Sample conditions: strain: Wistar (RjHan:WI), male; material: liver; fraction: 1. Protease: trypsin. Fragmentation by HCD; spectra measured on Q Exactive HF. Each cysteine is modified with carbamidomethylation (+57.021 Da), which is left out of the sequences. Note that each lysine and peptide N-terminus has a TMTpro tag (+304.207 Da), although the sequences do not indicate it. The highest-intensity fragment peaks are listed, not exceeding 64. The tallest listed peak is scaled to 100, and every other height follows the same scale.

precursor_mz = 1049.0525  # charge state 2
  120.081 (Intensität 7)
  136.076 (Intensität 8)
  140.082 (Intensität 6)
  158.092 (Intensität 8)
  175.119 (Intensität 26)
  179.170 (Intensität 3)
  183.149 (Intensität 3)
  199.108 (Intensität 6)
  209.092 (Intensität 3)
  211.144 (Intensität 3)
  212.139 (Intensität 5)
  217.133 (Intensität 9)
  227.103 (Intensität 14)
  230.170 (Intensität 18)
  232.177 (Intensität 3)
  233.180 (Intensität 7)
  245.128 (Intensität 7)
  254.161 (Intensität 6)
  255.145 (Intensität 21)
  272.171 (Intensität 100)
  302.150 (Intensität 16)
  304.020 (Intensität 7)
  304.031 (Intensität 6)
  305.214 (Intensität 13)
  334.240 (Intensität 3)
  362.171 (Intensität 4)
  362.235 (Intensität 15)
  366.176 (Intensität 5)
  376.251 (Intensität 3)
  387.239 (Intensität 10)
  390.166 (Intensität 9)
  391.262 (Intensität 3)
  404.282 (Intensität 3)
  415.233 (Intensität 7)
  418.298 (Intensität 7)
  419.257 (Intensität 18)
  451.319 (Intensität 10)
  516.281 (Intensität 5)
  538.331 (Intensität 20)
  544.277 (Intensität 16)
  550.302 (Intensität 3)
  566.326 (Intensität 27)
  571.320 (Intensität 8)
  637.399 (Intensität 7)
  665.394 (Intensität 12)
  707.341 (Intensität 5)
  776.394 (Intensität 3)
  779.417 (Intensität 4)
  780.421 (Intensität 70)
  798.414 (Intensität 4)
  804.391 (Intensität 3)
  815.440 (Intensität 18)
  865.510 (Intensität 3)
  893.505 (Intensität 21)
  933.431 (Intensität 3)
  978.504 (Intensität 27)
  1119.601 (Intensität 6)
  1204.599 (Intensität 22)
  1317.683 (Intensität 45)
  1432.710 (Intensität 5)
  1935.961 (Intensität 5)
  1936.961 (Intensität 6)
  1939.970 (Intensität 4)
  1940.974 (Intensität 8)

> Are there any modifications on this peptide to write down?
No, there is none to report.

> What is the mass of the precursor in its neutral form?
Computed: 2096.090 Da. Method: (m/z − 1.00728) × 2.

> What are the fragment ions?
y1 +R	175.12
y2 +P	272.17
y5 +GLE	571.32
y7 +PF	815.44
y8 +Y	978.50
y10 +PE	1204.60
y11 +L	1317.68
y12 +D	1432.71
b1 +G	362.24
b2 +G	419.26
b3 +F	566.33
b4 +V	665.39
b5 +D	780.42
b6 +L	893.51
b8 +PE	1119.60
y1-NH3	158.09
y2-H2O	254.16
y2-NH3	255.15
y7-NH3	798.41
a1	334.24
a2	391.26
a3	538.33
a4	637.40
a6	865.51
int. LP-CO	183.15
int. PE-CO	199.11
int. PE-H2O	209.09
int. LP	211.14
int. PF-CO	217.13
int. PE	227.10
int. PF	245.13
int. PFG	302.15
int. FVD	362.17
int. PEY	390.17
int. PFGL	415.23
int. PFGLE	544.28
F immonium	120.08
Y immonium	136.08
whole tag	305.21

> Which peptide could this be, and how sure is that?
GGFVDLPEYPFGLEPR
Confidence: 0.99